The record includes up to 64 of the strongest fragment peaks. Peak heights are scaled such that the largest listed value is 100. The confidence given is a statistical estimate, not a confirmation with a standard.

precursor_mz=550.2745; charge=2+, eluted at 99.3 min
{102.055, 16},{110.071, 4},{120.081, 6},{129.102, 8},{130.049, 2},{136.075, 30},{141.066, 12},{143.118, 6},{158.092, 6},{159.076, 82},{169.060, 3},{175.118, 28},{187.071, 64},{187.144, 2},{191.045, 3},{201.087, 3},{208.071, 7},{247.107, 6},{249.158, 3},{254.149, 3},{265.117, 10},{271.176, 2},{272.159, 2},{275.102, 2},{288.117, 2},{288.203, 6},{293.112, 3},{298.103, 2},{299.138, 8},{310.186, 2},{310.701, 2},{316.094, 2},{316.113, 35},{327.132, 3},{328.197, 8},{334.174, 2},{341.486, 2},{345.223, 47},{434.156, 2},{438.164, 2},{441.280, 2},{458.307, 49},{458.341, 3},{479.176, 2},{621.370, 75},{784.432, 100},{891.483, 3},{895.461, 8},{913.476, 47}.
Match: unassigned
Observed mass: 1098.534 Da

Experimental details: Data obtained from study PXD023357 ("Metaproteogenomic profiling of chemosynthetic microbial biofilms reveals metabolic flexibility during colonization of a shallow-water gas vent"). Sample details: organism: microbial mat metagenome (Epsilon- and Gammaproteobacteria); material: filamentous microbial biofilm; setting: shallow-water marine gas vent, about 3 m depth; extract: total protein, Laemmli buffer and urea, in-gel trypsin digest; method: label-free nanoLC-MS/MS, C18, Q Exactive HF, data-dependent acquisition. Protein digestion was performed with trypsin.